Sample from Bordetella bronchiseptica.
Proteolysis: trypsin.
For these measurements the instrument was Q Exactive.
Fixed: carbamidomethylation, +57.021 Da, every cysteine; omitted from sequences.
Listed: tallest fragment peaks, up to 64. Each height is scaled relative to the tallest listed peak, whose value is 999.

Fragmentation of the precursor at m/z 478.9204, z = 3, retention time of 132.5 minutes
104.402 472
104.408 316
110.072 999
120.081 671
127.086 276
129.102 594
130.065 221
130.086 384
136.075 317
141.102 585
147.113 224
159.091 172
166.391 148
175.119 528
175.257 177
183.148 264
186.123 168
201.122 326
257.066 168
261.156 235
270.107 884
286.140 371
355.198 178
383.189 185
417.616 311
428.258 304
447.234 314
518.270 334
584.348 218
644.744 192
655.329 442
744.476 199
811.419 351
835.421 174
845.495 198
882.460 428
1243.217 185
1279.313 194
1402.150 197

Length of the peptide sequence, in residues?
Length: 15 residues.

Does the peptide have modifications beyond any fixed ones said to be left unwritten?
Nope.

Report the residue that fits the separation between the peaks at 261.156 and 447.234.
Between the peaks lies a gap of 186.078, matching tryptophan (W), for which the residue mass is 186.079.

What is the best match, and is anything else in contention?
  APGDLVAGVHAWGGK, almost certain, 99%

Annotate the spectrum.
110.072  Imm-H
270.107  int PGD
129.102  y1-H2O+
141.102  a2+
655.329  y6+
882.460  y9+
130.086  y1-NH3+
286.140  int GDL
811.419  y8+
518.270  y5+
447.234  y4+
261.156  y3+
147.113  y1+
383.189  int PGDL
159.091  Imm-W
186.123  y2-H2O+

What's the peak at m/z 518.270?
Identity of m/z 518.270: y5+ - the last 5 residues (AWGGK), charge 1+.

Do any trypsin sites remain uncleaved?
Missed sites: 0.